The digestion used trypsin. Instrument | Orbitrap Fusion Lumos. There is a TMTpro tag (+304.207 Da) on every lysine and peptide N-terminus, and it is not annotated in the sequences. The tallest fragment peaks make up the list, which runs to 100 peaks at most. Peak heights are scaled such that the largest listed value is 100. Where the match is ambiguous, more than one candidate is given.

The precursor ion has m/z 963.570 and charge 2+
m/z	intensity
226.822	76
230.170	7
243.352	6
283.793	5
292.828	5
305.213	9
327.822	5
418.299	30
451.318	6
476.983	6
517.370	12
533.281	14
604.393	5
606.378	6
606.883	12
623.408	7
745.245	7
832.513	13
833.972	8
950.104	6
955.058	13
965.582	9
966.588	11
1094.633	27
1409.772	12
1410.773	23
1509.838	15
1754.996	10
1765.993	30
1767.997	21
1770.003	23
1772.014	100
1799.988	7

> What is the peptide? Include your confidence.
LVSIDEKPNFR - 99%

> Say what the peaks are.
whole tag at 305.213, b1 at 418.299, b2 at 517.370, y4 at 533.281, b3 at 604.393, b5 at 832.513, parent-NH3++ at 955.058, y5 at 965.582, y6 at 1094.633, y9 at 1409.772

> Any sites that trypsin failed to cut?
No site was missed.

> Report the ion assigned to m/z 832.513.
The peak at m/z 832.513 is assigned to b5, which represents the first 5 residues (LVSID), charge 1+.

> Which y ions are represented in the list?
y4, y5, y6 and y9.

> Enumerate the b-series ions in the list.
b1, b2, b3 and b5.